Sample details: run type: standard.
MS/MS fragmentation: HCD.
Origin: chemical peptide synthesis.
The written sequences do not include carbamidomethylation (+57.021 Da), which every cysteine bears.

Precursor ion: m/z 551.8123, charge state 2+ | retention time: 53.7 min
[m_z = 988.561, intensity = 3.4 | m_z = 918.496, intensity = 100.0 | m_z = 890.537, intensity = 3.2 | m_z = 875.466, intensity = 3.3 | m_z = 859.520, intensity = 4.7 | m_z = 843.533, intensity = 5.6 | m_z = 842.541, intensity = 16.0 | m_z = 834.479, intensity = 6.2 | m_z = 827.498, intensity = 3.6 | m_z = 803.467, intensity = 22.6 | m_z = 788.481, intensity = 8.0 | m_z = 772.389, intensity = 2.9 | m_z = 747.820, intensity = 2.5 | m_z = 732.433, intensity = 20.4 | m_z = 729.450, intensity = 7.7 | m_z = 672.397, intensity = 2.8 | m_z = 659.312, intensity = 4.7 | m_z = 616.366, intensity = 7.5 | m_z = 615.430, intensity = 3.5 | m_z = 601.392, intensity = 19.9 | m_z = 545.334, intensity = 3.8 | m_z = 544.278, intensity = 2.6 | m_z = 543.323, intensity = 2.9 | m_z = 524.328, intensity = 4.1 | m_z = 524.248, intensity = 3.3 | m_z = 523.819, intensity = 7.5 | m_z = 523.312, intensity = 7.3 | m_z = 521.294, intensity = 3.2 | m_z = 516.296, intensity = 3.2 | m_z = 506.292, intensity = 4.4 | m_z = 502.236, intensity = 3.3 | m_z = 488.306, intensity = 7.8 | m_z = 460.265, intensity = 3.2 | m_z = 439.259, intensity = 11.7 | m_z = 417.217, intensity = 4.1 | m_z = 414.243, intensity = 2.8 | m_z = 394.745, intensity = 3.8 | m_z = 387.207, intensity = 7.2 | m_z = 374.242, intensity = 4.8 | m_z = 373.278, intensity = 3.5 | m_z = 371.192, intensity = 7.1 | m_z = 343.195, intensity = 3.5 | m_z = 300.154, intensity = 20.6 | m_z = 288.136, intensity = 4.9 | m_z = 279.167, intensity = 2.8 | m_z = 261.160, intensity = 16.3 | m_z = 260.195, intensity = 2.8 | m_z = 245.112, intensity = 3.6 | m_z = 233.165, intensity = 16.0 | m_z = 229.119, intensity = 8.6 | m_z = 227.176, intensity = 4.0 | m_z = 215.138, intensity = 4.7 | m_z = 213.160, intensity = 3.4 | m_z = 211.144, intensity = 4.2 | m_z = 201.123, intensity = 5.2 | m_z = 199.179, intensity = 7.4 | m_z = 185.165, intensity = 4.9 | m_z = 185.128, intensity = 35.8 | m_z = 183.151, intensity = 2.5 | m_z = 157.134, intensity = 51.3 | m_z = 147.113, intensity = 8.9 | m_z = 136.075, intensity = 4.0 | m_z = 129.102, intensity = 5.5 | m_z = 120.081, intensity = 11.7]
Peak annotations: y1 +K 147.11 | y2 +L 260.20 | y3 +L 373.28 | y4 +D 488.31 | y5 +L 601.39 | y6 +M 732.43 | y7 +A 803.47 | y8 +D 918.50 | y9 2+ +L 516.30 | b2 +AL 185.13 | b3 +D 300.15 | b4 +A 371.19 | b5 +M 502.24 | y1-H2O 129.10 | a2 157.13 | a4 343.20 | int. LL-CO 199.18 | int. LD-CO 201.12 | int. LL 227.18 | int. LD 229.12
Leading candidate: ALDAMLDLLK
Confidence: 99%
Modified residues: none; Chemical formula: C49H87N11O15S; Monoisotopic mass: 1101.6104 Da; Cleavages seen: 9 of 9; Residues whose order the peaks leave open: none